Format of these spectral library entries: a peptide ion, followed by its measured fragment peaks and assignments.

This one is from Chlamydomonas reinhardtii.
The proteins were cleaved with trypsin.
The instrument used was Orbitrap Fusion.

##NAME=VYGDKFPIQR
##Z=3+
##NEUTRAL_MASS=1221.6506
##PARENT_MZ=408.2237
m/z        Rel. Int.  ion
129.102    0.327
136.076    0.593      imm Y
149.023    0.116
150.784    0.144
150.787    0.091
150.792    0.066
173.485    0.116
175.119    0.165      y1
226.118    0.171
229.001    1.000
235.144    0.279      a2
247.012    0.212
257.662    0.070
269.124    0.065
271.027    0.770
283.140    0.079
303.177    0.091      y2
349.073    0.111
373.927    0.068
389.715    0.069
416.262    0.089      y3
449.517    0.075
465.837    0.067
469.464    0.067
481.266    0.116
500.356    0.065
509.807    0.069
513.314    0.849      y4
562.298    0.210      y9++
593.273    0.094
660.384    0.394      y5
743.329    0.066
764.615    0.070
788.477    0.087      y6
867.077    0.086
937.868    0.072
946.947    0.067
993.893    0.065
1000.871   0.067
1181.222   0.067
END
Certainty: 99%

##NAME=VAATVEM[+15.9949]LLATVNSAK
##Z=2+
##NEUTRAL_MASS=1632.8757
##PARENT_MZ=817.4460
m/z        Rel. Int.  ion
136.076    0.308
150.783    0.322
150.786    0.389
171.112    0.258      b2
173.474    0.286
173.489    0.275
201.123    0.973      y2-NH3
229.118    0.441      int. VE
262.083    0.253
305.182    0.302      y3
325.186    0.414      b4-H2O
343.197    0.383      b4
392.213    0.323
419.225    0.246      y4
441.119    0.265
454.229    0.300
486.752    0.275
520.273    0.646
572.509    0.264
616.983    0.262
619.341    1.000      y6
679.799    0.289
690.378    0.670      y7
748.384    0.640
785.446    0.364      y8-H2O
803.461    0.429      y8
896.718    0.264
916.546    0.370      y9
974.795    0.265
1015.987   0.247
1065.574   0.242
1068.498   0.266
1192.622   0.531      y11
1239.656   0.256
1301.541   0.256
1309.265   0.244
1371.207   0.268
1518.178   0.275
1523.408   0.248
1625.179   0.307
END
Certainty: 98%

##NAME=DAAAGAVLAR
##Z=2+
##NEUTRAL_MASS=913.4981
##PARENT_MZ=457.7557
m/z        Rel. Int.  ion
110.071    0.104
115.087    0.117
120.081    0.058
157.133    0.063      int. LA-CO
159.076    0.629      a2
175.119    0.135      y1
185.128    0.079      int. LA
185.165    0.055
187.071    0.560      b2
218.150    0.056
240.097    0.063      b3-H2O
241.645    0.067
246.156    0.114      y2
253.093    0.075
258.108    0.546      b3
309.197    0.054
312.297    0.055
329.145    0.079      b4
342.213    0.110      y3-NH3
359.239    0.230      y3
364.530    0.059
374.387    0.059
386.167    0.075      b5
417.713    0.061
477.113    0.062
480.256    0.057
487.286    0.115
529.345    0.166      y5
530.329    0.108
573.083    0.060
586.367    1.000      y6
610.378    0.062
621.648    0.056
657.404    0.950      y7
662.397    0.140
667.956    0.058
728.441    0.410      y8
771.570    0.055
777.426    0.097
809.461    0.055
END
Certainty: 99%

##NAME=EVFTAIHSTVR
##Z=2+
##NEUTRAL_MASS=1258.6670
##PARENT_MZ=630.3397
m/z        Rel. Int.  ion
120.081    0.703      imm F
129.102    0.452
136.075    0.182
183.112    0.223
201.124    0.842      a2
229.118    0.490      b2
300.167    0.235      y5++
459.226    0.174      b4-H2O
462.264    0.148      y4
516.284    0.204      y9++
599.326    1.000      y5
712.406    0.280      y6
744.086    0.161
783.453    0.831      y7
884.495    0.646      y8
1031.557   0.833      y9
END
Certainty: 99%